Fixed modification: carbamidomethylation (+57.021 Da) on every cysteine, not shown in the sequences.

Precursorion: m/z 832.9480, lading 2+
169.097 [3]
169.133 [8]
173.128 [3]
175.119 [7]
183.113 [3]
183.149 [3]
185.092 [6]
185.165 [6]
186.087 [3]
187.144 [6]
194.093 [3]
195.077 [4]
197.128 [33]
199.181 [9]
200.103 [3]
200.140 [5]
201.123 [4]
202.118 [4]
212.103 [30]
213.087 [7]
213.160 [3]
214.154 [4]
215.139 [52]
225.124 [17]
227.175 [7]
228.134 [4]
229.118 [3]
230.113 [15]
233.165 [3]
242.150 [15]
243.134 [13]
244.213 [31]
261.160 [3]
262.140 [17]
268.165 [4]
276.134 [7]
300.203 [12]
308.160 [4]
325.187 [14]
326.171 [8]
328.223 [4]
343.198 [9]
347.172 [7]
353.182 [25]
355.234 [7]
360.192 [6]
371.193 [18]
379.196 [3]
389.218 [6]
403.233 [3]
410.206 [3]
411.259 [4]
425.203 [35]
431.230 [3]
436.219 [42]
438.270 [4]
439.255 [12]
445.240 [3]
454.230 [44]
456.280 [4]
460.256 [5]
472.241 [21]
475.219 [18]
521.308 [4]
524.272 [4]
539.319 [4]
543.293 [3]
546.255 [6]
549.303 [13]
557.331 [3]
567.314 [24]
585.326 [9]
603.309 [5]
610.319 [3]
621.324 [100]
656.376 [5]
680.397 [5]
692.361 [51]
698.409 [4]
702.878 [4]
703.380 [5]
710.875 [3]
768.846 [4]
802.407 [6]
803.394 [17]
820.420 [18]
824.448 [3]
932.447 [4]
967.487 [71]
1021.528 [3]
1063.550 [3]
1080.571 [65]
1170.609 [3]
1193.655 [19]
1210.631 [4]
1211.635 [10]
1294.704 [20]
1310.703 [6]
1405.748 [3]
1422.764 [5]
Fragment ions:
169.10: int(AP)
169.13: int(PV-CO)
197.13: int(PV)
200.10: int(QA)
202.12: int(QT-CO)
212.10: int(QT-H2O)
214.15: int(IQ-CO)
215.14: a2
225.12: b2-H2O
230.11: int(QT)
233.17: int(LF-CO)
242.15: int(IQ)
243.13: b2
261.16: int(LF)
262.14: y2
268.17: int(APV)
276.13: int(FQ)
328.22: int(TLL)
343.20: a3
347.17: int(FQA)
353.18: b3-H2O
360.19: int(PVY)
371.19: b3
389.22: int(LFQ)
425.20: y3
431.23: int(APVY)
454.23: b4-H2O
456.28: int(IQTL)
460.26: int(LFQA)
472.24: b4
475.22: int(PVYD)
524.27: y4
557.33: a5
567.31: b5-H2O
585.33: b5
603.31: y5-H2O
621.32: y5
680.40: b6-H2O
692.36: y6
698.41: b6
702.88: y12-H2O(2+)
703.38: y12-H2O(2+)+i
802.41: y7-H2O
803.39: y7-NH3
820.42: y7
967.49: y8
1063.55: y9-NH3
1080.57: y9
1193.66: y10
1294.70: y11
1405.75: y12-NH3
1422.76: y12
Top hit: EIQTLLFQAPVYDK - 99%
Mods: none | Molecular formula: C78H121N17O23 | Theoretical neutral mass: 1663.8821 Da | Bond coverage: 11 of 13 | Precursor neutral mass: 1663.881 Da
Looks chimeric with: ILQVGDTLTLTNTFK [z=2] - b2 227.18, b3 355.23, y5 610.32, y7 824.45, y11 1210.63

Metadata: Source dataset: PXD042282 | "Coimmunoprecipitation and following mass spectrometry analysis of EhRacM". The sample under study is from Entamoeba histolytica HM-1:IMSS. Conditions of this sample: strain: HM-1:IMSS; material: trophozoites; genotype: empty vector (pEhEx-HA mock); treatment: DSP crosslinking; medium: BIS medium; extract: anti-HA co-immunoprecipitation eluate. Digestion protease: trypsin. The instrument used was Orbitrap Fusion Lumos.